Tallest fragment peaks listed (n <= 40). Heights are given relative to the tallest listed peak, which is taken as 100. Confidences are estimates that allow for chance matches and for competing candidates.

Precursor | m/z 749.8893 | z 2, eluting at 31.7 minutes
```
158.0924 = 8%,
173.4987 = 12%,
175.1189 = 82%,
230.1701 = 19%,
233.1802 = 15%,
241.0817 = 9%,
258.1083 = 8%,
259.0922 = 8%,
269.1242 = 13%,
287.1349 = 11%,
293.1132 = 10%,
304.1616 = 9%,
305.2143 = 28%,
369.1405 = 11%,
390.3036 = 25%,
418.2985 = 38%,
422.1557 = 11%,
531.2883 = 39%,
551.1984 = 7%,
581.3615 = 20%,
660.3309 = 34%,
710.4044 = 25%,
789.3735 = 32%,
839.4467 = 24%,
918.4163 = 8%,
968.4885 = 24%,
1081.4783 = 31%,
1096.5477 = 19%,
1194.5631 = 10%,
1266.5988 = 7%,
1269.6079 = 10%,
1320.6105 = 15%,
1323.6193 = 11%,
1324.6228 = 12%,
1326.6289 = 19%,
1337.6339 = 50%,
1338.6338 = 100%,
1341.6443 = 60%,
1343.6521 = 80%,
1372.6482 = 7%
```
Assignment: (tmtpro)-IYEEDQLER
Chance of being right: 99%
Theoretical neutral mass: 1497.7636 Da
Mass error: +0.3 ppm
Bonds covered: 6 of 8
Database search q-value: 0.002
Species: Rattus norvegicus
Neutral mass: 1497.764 Da
Order not fixed by the main ion series: D5-L7
Assignments: y1-NH3 = 158.0924, y1 = 175.1189, y2-NH3 = 287.1349, y2 = 304.1616, intact tag = 305.2143, a1 = 390.3036, b1 = 418.2985, int. YEE = 422.1557, b2 = 581.3615, y5 = 660.3309, b3 = 710.4044, y6 = 789.3735, b4 = 839.4467, y7 = 918.4163, y8 = 1081.4783

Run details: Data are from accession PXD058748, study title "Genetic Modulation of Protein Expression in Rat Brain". The sample originates from Rattus norvegicus. Sample conditions: material: whole brain. Proteolysis: trypsin. Acquisition details: instrument Orbitrap Fusion, fragmentation HCD.